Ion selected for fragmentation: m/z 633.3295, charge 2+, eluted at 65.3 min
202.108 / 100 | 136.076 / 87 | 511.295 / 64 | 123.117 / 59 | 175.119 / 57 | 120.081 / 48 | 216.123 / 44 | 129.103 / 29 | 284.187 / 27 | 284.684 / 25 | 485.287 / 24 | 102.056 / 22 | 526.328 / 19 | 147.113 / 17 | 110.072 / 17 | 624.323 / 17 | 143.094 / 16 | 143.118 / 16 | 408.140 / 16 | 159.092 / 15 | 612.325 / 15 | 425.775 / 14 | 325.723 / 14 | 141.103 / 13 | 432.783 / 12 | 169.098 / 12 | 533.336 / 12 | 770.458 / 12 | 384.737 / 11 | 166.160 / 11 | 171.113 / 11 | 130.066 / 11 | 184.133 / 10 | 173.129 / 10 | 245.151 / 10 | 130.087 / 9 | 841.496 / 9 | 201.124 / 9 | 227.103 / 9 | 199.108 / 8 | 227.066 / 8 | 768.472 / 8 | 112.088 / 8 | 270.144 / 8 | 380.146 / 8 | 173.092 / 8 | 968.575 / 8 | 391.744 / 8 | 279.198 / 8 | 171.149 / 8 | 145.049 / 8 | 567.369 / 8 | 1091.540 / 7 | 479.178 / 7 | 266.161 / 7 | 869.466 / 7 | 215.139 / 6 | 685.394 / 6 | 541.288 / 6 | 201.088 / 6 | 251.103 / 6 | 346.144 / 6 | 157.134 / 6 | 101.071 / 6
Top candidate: (ac)-SDYATELLRR (90%)
Modified residues: acetylation on the N-terminus; Elemental formula: C54H88N16O19; Precursor mass error: +2.6 ppm; Share of listed intensity explained: 29%; Backbone bonds with an ion: 4 of 9; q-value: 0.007; Source protein: E2 ubiquitin-conjugating enzyme (Esi_0111_0059, D8LCV8); Neutral mass: 1264.644 Da; Order taken from the database: S1-D2, T5-R9
Explained peaks:
202.108 / 100 ? | 136.076 / 87 imm(Y) | 511.295 / 64 y8++ | 123.117 / 59 ? | 175.119 / 57 y1+ | 120.081 / 48 ? | 216.123 / 44 ? | 129.103 / 29 ? | 284.187 / 27 ? | 284.684 / 25 ? | 485.287 / 24 ? | 102.056 / 22 a1+ | 526.328 / 19 ? | 147.113 / 17 ? | 110.072 / 17 ? | 624.323 / 17 parent-H2O++ | 143.094 / 16 ? | 143.118 / 16 ? | 408.140 / 16 b3+ | 159.092 / 15 ? | 612.325 / 15 ? | 425.775 / 14 ? | 325.723 / 14 ? | 141.103 / 13 ? | 432.783 / 12 ? | 169.098 / 12 ? | 533.336 / 12 ? | 770.458 / 12 y6-NH3+ | 384.737 / 11 ? | 166.160 / 11 ? | 171.113 / 11 ? | 130.066 / 11 ? | 184.133 / 10 ? | 173.129 / 10 ? | 245.151 / 10 ? | 130.087 / 9 ? | 841.496 / 9 y7-NH3+ | 201.124 / 9 ? | 227.103 / 9 ? | 199.108 / 8 ? | 227.066 / 8 b2-H2O+ | 768.472 / 8 ? | 112.088 / 8 imm(R-NH3) | 270.144 / 8 ? | 380.146 / 8 a3+ | 173.092 / 8 ? | 968.575 / 8 ? | 391.744 / 8 ? | 279.198 / 8 ? | 171.149 / 8 ? | 145.049 / 8 ? | 567.369 / 8 ? | 1091.540 / 7 b9+ | 479.178 / 7 b4+ | 266.161 / 7 ? | 869.466 / 7 ? | 215.139 / 6 ? | 685.394 / 6 ? | 541.288 / 6 ? | 201.088 / 6 ? | 251.103 / 6 ? | 346.144 / 6 ? | 157.134 / 6 ? | 101.071 / 6 ?
Likely also present: APTFPESVAEGTVAAWHK/3 at m/z 633.32, with y1+ 147.113, b2+ 169.098, b3+ 270.144, y4+ 541.288, y5+ 612.325, y8+ 869.466

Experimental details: The material is from Ectocarpus siliculosus. The sample: strain: Ec32; material: histones from isolated nuclei; extract: acid-extracted histones, SDS-PAGE gel band, protease digest. Digestion of the proteins employed trypsin. Instrument: Q Exactive HF-X (fragmentation by HCD).